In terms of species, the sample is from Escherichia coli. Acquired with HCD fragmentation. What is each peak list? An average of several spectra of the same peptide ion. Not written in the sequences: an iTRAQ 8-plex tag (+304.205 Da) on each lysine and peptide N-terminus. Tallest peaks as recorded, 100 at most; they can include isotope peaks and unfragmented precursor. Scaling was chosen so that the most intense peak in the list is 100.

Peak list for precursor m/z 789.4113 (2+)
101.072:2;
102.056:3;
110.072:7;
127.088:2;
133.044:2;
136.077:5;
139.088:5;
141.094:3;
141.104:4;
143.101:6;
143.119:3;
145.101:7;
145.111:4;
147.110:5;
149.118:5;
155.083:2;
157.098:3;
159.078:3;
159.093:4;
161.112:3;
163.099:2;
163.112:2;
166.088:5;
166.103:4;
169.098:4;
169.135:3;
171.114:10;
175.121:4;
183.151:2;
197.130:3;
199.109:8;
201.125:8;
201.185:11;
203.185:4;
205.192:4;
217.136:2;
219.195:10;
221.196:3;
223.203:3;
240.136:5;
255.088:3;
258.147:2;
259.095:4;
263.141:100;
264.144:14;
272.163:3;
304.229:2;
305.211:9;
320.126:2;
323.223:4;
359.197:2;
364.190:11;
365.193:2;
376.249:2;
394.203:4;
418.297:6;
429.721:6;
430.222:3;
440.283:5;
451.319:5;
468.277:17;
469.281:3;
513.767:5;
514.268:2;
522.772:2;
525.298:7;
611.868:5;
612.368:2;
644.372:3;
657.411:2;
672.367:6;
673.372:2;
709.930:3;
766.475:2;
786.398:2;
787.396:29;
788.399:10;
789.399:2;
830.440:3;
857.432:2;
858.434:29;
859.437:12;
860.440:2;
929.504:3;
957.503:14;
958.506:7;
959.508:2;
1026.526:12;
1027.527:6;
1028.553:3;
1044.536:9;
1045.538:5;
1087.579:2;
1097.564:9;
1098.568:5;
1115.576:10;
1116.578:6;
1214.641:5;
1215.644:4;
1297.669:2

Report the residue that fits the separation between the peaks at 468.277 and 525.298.
Gap: 57.021 | Match: glycine (G) | Residue mass: 57.021

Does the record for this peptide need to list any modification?
Negative.

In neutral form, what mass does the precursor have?
Evaluating 2 × (m/z − 1.00728) gives 1576.808 Da.

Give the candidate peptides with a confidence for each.
YGFDAVSAVTPF
Match probability: 0.99
Next best: none close

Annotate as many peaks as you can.
Y immonium 136.077
internal AV-CO 143.119
internal SA 159.078
y1 166.088
internal AV 171.114
internal TP 199.109
internal VT 201.125
internal AVS-H2O 240.136
internal AVS 258.147
y2 263.141
y2 13C 264.144
internal AVT 272.163
intact tag 305.211
internal GFD 320.126
internal SAVT 359.197
y3 364.190
y3 13C 365.193
a1 440.283
b1 468.277
b1 13C 469.281
b2 525.298
a3 644.372
b3 672.367
b3 13C 673.372
b4 787.396
b4 13C 788.399
b4 13C2 789.399
a5 830.440
b5 858.434
b5 13C 859.437
b5 13C2 860.440
a6 929.504
b6 957.503
b6 13C 958.506
b6 13C2 959.508
b7-H2O 1026.526
b7-H2O 13C 1027.527
b7 1044.536
b7 13C 1045.538
a8 1087.579
b8-H2O 1097.564
b8-H2O 13C 1098.568
b8 1115.576
b8 13C 1116.578
b9 1214.641
b9 13C 1215.644
b10-H2O 1297.669

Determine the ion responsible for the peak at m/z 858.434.
m/z 858.434 is assigned as b5, that is, the first 5 residues (YGFDA), charge 1+.

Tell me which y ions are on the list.
y1, y2 and y3.

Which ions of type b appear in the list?
b1, b2, b3, b4, b5, b6, b7, b8 and b9.